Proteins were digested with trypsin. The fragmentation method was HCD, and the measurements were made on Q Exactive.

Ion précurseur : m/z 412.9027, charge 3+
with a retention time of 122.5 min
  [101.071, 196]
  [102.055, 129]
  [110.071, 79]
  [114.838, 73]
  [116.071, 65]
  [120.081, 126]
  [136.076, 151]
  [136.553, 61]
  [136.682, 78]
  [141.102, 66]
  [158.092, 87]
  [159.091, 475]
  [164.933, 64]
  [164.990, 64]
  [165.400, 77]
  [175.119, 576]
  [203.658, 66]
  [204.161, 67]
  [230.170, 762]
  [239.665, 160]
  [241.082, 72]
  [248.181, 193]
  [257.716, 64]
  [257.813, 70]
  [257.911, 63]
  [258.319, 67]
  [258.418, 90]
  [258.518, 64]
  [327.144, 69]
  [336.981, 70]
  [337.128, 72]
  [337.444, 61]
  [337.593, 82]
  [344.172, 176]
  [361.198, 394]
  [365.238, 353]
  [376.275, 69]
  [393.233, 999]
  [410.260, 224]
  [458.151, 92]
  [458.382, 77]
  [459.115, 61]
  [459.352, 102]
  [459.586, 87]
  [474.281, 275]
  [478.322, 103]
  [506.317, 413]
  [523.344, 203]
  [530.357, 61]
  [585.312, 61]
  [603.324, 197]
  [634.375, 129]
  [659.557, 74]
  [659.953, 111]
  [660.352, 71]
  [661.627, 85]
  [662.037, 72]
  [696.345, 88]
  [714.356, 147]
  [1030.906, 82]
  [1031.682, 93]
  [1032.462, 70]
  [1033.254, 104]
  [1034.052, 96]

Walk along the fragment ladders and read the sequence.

The precursor ion at m/z 412.9027 carries charge 3+, so its neutral mass is 1235.686 Da.

y ladder, starting at 19.018 for water plus a proton, read from the C-terminus:
y1 175.119: +156.101 = R
y2 361.198: +186.079 = W
y3 474.281: +113.083 = L/I
y4 603.324: +129.043 = E
From the last y ion up to MH+: 633.37 = a gap, left open

With a proton (1.007) as the starting point, the b ladder from the N-terminus reads:
b1 393.233: +392.226 = Y with the terminal +229.16
b2 506.317: +113.084 = L/I
b3 634.375: +128.058 = Q

matched_peptide = [TMT6plex]-YIQELWR; calculated_mass = 1235.687 Da. The masses do not tell L from I, so that choice is not read from the ladders.

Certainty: 99%
Assignments: y1 +R 175.119, y2 +W 361.198, y3 +L 474.281, y4 +E 603.324, b1 +[TMT6plex]-Y 393.233, b2 +I 506.317, b3 +Q 634.375, y1-NH3 158.092, y2-NH3 344.172, y4-H2O 585.312, y5-NH3 714.356, a1 365.238, a2 478.322, immonium Q 101.071, immonium E 102.055, immonium Y 136.076, immonium W 159.091, intact tag 230.170